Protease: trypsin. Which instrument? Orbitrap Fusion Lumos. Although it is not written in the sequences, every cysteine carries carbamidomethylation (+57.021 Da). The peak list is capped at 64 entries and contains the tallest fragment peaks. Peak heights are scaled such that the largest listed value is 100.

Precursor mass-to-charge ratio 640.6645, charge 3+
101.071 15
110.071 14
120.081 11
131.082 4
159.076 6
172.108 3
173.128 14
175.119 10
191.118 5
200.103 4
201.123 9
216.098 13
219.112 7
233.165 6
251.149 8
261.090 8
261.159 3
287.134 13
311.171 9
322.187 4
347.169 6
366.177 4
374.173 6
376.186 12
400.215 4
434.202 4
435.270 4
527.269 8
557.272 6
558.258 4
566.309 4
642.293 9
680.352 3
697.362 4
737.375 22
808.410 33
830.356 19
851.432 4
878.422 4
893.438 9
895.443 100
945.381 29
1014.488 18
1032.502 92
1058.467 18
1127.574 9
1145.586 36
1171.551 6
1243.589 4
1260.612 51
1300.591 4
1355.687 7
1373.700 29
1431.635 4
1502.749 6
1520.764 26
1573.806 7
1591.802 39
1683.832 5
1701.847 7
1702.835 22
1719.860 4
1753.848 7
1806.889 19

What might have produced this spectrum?
LSQAFIDLHSAGNMLFR
Assignment confidence: very high
Next best: none

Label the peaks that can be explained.
101.07 immonium Q
110.07 immonium H
120.08 immonium F
172.11 int. QA-CO
173.13 a2+
175.12 y1+
191.12 int. AF-CO
200.10 int. QA
201.12 b2+
216.10 int. SQ
219.11 int. AF
233.17 int. FI-CO
251.15 int. LH
261.16 int. FI
287.13 int. SQA
311.17 b3-H2O+
322.19 y2+
347.17 int. QAF
366.18 int. DLH
376.19 int. FID
400.22 b4+
434.20 int. SQAF
435.27 y3+
566.31 y4+
680.35 y5+
737.38 y6+
808.41 y7+
851.43 y15-H2O++
878.42 y8-NH3+
895.44 y8+
1014.49 y9-H2O+
1032.50 y9+
1127.57 y10-H2O+
1145.59 y10+
1243.59 y11-NH3+
1260.61 y11+
1355.69 y12-H2O+
1373.70 y12+
1502.75 y13-H2O+
1520.76 y13+
1591.80 y14+
1701.85 y15-H2O+
1702.84 y15-NH3+
1719.86 y15+
1806.89 y16+
Probable co-eluting peptide: TGSELMEILDGMDQSHR, 3+, precursor 640.29. Ions: b2+ 159.08, y4+ 527.27, y5+ 642.29, y7+ 830.36, y8+ 945.38, y9+ 1058.47, y10+ 1171.55, y11+ 1300.59, y12+ 1431.64